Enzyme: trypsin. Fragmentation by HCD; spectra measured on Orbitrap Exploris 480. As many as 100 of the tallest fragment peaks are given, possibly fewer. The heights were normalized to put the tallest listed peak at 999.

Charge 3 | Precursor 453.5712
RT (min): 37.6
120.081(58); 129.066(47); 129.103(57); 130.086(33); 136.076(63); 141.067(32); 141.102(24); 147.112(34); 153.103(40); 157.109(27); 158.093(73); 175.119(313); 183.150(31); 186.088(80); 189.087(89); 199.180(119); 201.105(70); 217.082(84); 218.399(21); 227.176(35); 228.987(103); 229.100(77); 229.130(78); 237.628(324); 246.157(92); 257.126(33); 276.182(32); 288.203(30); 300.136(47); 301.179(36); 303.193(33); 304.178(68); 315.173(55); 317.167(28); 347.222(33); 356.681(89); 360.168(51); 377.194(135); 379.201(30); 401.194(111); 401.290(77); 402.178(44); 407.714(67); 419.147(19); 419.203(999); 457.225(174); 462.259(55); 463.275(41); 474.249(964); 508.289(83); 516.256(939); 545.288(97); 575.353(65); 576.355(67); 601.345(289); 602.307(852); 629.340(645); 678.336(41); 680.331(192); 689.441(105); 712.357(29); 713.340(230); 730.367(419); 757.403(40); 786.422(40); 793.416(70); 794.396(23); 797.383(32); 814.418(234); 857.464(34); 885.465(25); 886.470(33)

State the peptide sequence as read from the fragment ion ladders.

Precursor m/z 453.5712 at 3+ works out to 1357.692 Da neutral mass.

From the C-terminus, the y series, with water plus one proton (19.018) as its origin:
y1 175.119: +156.101 = R
y2 246.157: +71.038 = A
y3 377.194: +131.037 = M
y4 474.249: +97.055 = P
y5 545.288: +71.039 = A
y6 602.307: +57.019 = G
y7 730.367: +128.060 = Q
Taking the last y ion from MH+ leaves 628.33 = an unassigned stretch

b series | from N-terminus | start H+ (1.007):
b2 304.178: +303.171 = a gap, perhaps F + R
b3 419.203: +115.025 = D
b4 516.256: +97.053 = P
b5 629.340: +113.084 = L/I
b6 757.403: +128.063 = Q
b7 814.418: +57.015 = G
b8 885.465: +71.047 = A

Sequence with mass gaps: {303.171}DPLQGAPMAR. Read L as L or I.

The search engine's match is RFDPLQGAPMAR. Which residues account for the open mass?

RF weighs 303.170, for the gap of 303.171.
Total: 1357.692 Da calculated, 1357.692 Da from the precursor.

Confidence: almost certain
Explained peaks:
120.081 imm(F)
129.066 int GA
157.109 y(1)-H2O
158.093 y(1)-NH3
175.119 y(1)
186.088 int QG
201.105 int PM-CO
229.100 int PM
229.130 y(2)-NH3
237.628 y(4)²⁺
246.157 y(2)
257.126 int QGA
276.182 a(2)
300.136 int APM
304.178 b(2)
315.173 b(5)²⁺
360.168 y(3)-NH3
377.194 y(3)
379.201 b(6)²⁺
401.194 b(3)-H2O
402.178 b(3)-NH3
407.714 b(7)²⁺
419.203 b(3)
457.225 y(4)-NH3
474.249 y(4)
516.256 b(4)
545.288 y(5)
601.345 a(5)
602.307 y(6)
629.340 b(5)
713.340 y(7)-NH3
730.367 y(7)
757.403 b(6)
786.422 a(7)
814.418 b(7)
857.464 a(8)
885.465 b(8)